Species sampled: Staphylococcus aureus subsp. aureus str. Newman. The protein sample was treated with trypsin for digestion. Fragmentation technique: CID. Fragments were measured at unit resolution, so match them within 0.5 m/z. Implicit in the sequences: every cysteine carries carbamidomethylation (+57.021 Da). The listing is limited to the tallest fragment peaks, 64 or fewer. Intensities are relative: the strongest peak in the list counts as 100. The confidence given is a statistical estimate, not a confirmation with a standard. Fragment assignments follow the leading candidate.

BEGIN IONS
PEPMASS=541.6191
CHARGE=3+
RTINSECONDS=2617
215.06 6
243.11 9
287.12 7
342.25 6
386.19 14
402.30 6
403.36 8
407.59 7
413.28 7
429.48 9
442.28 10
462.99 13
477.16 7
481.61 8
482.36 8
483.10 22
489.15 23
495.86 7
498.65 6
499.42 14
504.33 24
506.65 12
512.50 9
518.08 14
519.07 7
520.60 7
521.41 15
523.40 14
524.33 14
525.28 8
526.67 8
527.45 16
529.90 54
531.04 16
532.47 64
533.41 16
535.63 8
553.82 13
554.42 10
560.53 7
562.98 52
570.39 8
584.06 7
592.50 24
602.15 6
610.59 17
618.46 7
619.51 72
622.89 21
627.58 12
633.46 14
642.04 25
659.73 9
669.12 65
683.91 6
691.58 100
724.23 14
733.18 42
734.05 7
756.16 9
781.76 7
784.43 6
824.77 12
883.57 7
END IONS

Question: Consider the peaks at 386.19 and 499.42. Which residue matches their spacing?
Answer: The residue mass of leucine or isoleucine (L/I) is 113.08, which matches the gap of 113.23.

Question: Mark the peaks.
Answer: 287.12 (b3) | 386.19 (b4) | 403.36 (y3) | 462.99 (y7++) | 489.15 (y12+++) | 495.86 (b9++) | 499.42 (b5) | 504.33 (y4) | 527.45 (y8++) | 560.53 (b10++) | 562.98 (y9++) | 570.39 (b6) | 619.51 (y10++) | 633.46 (y5) | 669.12 (y11++) | 733.18 (y12++)

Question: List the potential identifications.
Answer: ASQVLAEKYETIDR (prob. 99%)